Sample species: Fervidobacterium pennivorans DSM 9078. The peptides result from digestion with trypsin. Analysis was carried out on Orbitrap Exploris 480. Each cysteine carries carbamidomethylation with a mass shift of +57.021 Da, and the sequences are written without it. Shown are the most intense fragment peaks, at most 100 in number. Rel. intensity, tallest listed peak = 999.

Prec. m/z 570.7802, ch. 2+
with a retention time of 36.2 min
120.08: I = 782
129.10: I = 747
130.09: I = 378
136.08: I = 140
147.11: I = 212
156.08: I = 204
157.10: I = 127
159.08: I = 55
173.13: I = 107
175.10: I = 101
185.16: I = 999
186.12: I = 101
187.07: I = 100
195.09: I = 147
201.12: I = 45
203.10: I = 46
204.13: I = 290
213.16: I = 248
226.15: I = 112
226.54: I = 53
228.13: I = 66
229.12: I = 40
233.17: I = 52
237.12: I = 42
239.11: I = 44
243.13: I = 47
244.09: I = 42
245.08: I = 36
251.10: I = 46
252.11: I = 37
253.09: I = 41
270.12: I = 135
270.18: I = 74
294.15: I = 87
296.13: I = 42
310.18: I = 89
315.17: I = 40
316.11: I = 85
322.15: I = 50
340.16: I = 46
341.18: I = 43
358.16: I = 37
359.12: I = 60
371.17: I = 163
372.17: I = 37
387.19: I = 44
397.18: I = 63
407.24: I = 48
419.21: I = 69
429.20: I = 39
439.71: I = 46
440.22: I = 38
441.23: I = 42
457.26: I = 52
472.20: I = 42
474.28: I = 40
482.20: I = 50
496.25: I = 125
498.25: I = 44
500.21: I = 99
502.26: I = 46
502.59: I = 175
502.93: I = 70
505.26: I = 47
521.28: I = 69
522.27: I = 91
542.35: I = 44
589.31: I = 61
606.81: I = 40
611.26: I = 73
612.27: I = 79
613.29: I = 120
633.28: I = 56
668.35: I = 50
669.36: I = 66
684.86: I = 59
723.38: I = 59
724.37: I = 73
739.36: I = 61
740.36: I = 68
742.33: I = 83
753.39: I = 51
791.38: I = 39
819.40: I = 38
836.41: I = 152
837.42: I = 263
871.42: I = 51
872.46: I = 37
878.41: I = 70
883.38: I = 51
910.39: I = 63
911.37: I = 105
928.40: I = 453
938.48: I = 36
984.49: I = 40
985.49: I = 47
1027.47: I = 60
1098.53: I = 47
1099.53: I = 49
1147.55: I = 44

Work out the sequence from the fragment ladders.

A precursor at m/z 570.7802 with charge 2+ means a neutral mass of 1139.546 Da.

y ions, from the C-terminus, starting at water plus a proton (19.018):
y1 156.08: +137.06 = H
y2 270.12: +114.04 = N
y3 371.17: +101.05 = T
y4 500.21: +129.04 = E
y5 613.29: +113.08 = L/I
y6 742.33: +129.04 = E
y? 928.40: +186.07 = a gap consistent with W, or A + D, or E + G
y? 1027.47: +99.07 = V
From the last y ion to the intact peptide (MH+): 113.08 = L/I

b series, N-terminal end first, starting from the mass of a proton (1.007):
b2 213.16: +212.15 = a gap consistent with L/I + V
b3 270.18: +57.02 = G
b? 985.49: +715.31 = an open gap
Between the last b ion and the whole peptide (MH+ - H2O): 137.05 = H

Joining the ladders at b 270.18 and y 742.33: 129.05 = E

Peptide: LVGEELETNH | calculated mass: 1139.546 Da. Note that the steps do not separate L from I.

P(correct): 0.99
Annotated peaks: 156.08 is y1+, 185.16 is a2+, 213.16 is b2+, 252.11 is y2-H2O+, 253.09 is y2-NH3+, 270.12 is y2+, 270.18 is b3+, 316.11 is int GEE, 371.17 is y3+, 372.17 is int EEL, 429.20 is int GEEL, 482.20 is y4-H2O+, 500.21 is y4+, 613.29 is y5+, 742.33 is y6+, 910.39 is y8-H2O+, 911.37 is y8-NH3+, 928.40 is y8+, 985.49 is b9+, 1027.47 is y9+
Probable co-eluting peptide: TTHGVINFPKDYEGK (3+, m/z 569.29): 147.11 is y1+, 203.10 is b2+, 204.13 is y2+, 340.16 is b3+, 397.18 is b4+, 496.25 is b5+, 723.38 is b7+, 739.36 is y6+, 836.41 is y7+